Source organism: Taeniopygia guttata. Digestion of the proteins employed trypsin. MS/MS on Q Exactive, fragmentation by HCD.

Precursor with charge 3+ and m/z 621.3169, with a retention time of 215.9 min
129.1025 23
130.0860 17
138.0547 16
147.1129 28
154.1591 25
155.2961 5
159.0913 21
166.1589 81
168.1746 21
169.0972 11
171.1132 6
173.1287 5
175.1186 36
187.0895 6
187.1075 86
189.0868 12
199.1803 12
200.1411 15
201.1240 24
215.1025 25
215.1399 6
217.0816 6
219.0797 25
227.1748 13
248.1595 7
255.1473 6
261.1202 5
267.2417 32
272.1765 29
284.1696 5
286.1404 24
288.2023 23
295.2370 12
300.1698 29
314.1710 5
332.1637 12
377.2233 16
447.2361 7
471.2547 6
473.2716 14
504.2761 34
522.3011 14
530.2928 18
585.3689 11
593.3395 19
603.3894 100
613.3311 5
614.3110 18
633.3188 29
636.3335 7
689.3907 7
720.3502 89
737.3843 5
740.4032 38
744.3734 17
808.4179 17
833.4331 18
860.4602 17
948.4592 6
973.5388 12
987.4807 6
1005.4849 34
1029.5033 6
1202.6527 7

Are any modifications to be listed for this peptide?
Yes. Reportable: deamidation on Q14.

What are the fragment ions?
159.09: imm. W
175.12: y1
272.18: a2
286.14: internal LGD
288.20: y2
300.17: b2
314.17: internal LAE
504.28: y4
613.33: b5
633.32: y5
720.35: y6
744.37: b6
833.43: y7
948.46: y8
987.48: y9-H2O
1005.48: y9
1029.50: b9

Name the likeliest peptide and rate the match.
WLLAEMLGDLSESQ[Deamidated]LR
How sure: 98%
Other possibilities: none

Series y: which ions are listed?
y1, y2, y4, y5, y6, y7, y8 and y9.